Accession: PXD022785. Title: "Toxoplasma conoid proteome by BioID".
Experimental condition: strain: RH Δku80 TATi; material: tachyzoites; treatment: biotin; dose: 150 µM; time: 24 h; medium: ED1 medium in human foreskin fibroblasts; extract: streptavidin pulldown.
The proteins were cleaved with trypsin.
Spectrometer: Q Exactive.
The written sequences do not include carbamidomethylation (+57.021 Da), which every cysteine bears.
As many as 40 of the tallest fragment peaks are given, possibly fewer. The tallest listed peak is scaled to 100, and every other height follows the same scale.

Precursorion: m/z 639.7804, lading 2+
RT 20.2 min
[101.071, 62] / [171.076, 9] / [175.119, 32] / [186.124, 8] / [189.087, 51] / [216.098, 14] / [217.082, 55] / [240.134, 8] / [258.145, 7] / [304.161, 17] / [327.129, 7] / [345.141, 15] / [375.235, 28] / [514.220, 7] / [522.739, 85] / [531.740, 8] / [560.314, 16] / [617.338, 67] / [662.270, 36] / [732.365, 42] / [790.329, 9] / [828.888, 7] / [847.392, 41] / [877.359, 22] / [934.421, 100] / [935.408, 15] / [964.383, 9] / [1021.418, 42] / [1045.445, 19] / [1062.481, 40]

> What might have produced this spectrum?
SEQSDDGGQSLR
Confidence: firm, 99%

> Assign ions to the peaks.
175.119 → y1
375.235 → y3
560.314 → y5
617.338 → y6
732.365 → y7
847.392 → y8
934.421 → y9
1062.481 → y10
531.740 → y10^2+
217.082 → b2
345.141 → b3
1045.445 → y10-17
522.739 → y10-18^2+
327.129 → b3-18
189.087 → a2
216.098 → int. QS
101.071 → imm. Q

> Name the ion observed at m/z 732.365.
Assignment for m/z 732.365: y7, i.e. the last 7 residues (DGGQSLR), charge 1+.